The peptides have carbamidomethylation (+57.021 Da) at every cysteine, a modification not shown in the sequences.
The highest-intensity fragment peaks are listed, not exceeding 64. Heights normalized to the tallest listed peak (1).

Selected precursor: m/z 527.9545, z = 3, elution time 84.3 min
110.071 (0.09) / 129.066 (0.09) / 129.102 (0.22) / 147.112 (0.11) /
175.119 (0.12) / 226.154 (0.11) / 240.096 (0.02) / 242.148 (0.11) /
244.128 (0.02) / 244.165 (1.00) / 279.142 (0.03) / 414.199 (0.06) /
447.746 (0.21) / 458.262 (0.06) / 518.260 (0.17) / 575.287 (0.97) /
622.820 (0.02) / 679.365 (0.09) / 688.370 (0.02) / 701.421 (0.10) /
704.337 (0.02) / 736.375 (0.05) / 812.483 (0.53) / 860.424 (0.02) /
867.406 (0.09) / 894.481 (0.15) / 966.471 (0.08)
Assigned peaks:
175.119: y1 +R
518.260: y5
575.287: y6 +G
688.370: y7 +I
860.424: y9 +GD
894.481: b8
447.746: b8++
279.142: y6-H2O++
110.071: H immonium
Potential peptides:
#1 MKHLLVGDIGGTNAR, highly likely
Molecular formula: C67H116N22O20S; Precursor mass error: -2.5 ppm; Explained intensity: 39%; Cleavages seen: 5 of 14; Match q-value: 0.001; From protein: Glucokinase (glk, Q88P42); Location: 1-15; Neutral mass: 1580.842 Da

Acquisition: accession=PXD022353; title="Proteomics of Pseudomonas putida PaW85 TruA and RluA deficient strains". organism=Pseudomonas putida KT2440. Sample conditions: strain: PaW85 (KT2440 isogenic); material: whole cells; genotype: wild type; medium: M9 glucose + casamino acids; time: mid-log phase. Enzymatic digestion was performed using trypsin. Source instrument: LTQ Orbitrap XL.